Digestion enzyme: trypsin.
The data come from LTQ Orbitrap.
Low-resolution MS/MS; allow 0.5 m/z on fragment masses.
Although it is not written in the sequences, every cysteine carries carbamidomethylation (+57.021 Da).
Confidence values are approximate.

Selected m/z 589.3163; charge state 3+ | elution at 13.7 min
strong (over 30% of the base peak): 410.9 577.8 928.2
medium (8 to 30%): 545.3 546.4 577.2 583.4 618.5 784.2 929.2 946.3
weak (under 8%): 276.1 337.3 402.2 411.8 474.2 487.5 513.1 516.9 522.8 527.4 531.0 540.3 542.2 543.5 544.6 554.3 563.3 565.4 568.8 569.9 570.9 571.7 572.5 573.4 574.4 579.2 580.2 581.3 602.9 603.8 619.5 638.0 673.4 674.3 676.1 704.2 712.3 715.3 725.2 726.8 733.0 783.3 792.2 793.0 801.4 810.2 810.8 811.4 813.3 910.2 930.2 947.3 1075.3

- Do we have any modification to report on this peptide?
  None to report.

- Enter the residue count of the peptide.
  16 amino acid residues.

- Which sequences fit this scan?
  EATNDKATDFKAILTK
Reliability: near certain

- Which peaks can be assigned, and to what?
  410.9: y7++
583.4: parent-H2O+++
946.3: b9
618.5: y11++
545.3: y5
947.3: b9 13C
733.0: y13++
513.1: b5-H2O
337.3: y6++